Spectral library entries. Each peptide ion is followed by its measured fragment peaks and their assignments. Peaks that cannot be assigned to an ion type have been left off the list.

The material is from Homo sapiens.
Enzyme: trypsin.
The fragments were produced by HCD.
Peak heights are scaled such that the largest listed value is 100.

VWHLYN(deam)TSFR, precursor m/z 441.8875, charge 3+
120.081 [100] [imm. F]
510.267 [90] [y4]
136.076 [82] [imm. Y]
110.072 [69] [imm. H]
324.145 [69] [internal WH]
423.215 [65] [b3]
409.219 [55] [y3]
175.119 [43] [y1]
625.295 [42] [y5]
788.359 [40] [y6]
251.150 [36] [internal HL]
437.230 [35] [internal WHL]
901.440 [29] [y7]
223.156 [29] [internal HL-CO]
322.188 [24] [y2]
159.092 [24] [imm. W]
305.161 [11] [y2-NH3]
158.093 [11] [y1-NH3]
492.257 [8] [y4-H2O]
604.281 [6] [y9-NH3 2+]
ID confidence: 99%

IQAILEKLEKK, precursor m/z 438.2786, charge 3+
129.102 [100] [y1-H2O]
591.862 [93] [y10-NH3 2+]
536.343 [79] [y9 2+]
147.113 [59] [y1]
157.134 [50] [internal AI-CO]
591.367 [38] [y10-H2O 2+]
887.558 [36] [y7]
242.150 [33] [b2]
130.087 [31] [y1-NH3]
600.374 [29] [y10 2+]
444.282 [27] [y7 2+]
275.208 [25] [y2]
102.056 [23] [imm. E]
185.129 [23] [internal AI]
774.473 [22] [y6]
225.123 [18] [b2-NH3]
313.188 [17] [b3]
200.103 [15] [internal QA]
517.336 [15] [y4]
500.826 [15] [y8 2+]
ID confidence: 99%

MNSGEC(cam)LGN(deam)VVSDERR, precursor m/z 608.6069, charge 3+
789.862 [100] [y14 2+]
653.315 [51] [y11 2+]
746.347 [46] [y13 2+]
846.883 [38] [y15 2+]
838.374 [22] [y15-NH3 2+]
246.091 [21] [b2]
717.837 [19] [y12 2+]
460.263 [18] [y3]
175.119 [17] [y1]
229.064 [14] [b2-NH3]
331.220 [14] [y2]
744.365 [11] [y6-NH3]
780.859 [10] [y14-H2O 2+]
645.297 [9] [y5-NH3]
1014.503 [8] [y9-H2O]
837.880 [7] [y15-H2O 2+]
644.308 [6] [y5-H2O]
708.832 [6] [y12-H2O 2+]
ID confidence: 99%